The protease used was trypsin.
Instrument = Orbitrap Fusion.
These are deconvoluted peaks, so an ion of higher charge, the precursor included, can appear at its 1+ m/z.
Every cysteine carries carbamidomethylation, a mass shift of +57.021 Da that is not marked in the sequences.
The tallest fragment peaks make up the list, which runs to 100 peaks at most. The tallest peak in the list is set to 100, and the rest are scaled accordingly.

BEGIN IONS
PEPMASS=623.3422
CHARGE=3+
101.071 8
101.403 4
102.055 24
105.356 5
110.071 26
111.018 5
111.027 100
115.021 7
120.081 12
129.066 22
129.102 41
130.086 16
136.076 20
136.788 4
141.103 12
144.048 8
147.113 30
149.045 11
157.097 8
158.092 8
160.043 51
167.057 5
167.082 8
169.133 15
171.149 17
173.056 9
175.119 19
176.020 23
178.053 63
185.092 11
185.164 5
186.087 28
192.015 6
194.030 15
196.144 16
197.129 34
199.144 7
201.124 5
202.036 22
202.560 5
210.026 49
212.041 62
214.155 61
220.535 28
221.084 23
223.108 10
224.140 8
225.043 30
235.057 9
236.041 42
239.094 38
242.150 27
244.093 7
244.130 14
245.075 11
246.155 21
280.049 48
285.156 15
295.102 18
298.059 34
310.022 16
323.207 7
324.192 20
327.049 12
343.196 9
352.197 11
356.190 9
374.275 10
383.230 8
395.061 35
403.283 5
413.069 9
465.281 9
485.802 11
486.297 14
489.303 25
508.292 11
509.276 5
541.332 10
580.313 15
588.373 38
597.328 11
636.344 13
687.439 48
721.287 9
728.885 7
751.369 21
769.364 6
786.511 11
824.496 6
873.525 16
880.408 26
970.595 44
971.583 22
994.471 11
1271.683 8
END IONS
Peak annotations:
101.071 → a1
102.055 → immonium E
129.102 → y1-H2O
130.086 → y1-NH3
147.113 → y1
214.155 → a2
224.140 → b2-H2O
242.150 → b2
244.093 → int(AGD)
285.156 → int(VAN)
323.207 → b3-H2O
324.192 → b3-NH3
343.196 → int(VDK)
356.190 → int(VANA)
374.275 → y3
383.230 → int(PSVV)
485.802 → y9^2
489.303 → y4
508.292 → b5-H2O
509.276 → b5-NH3
580.313 → b6-NH3
588.373 → y5
597.328 → b6
636.344 → y12^2
687.439 → y6
728.885 → y14^2
751.369 → b8-H2O
786.511 → y7
873.525 → y8
880.408 → b9-H2O
970.595 → y9
1271.683 → y12
Peptide matches:
1. QIVANAGDEPSVVVDKVK | 0.99
Formula: C81H138N22O28
Error: -0.2 ppm
Matched intensity: 33%
Backbone bonds with an ion: 11 of 17
Measured neutral mass: 1867.005 Da
Order not shown by the fragments: Q1-I2, V3-A4, N5-A6, G7-E9, K16-V17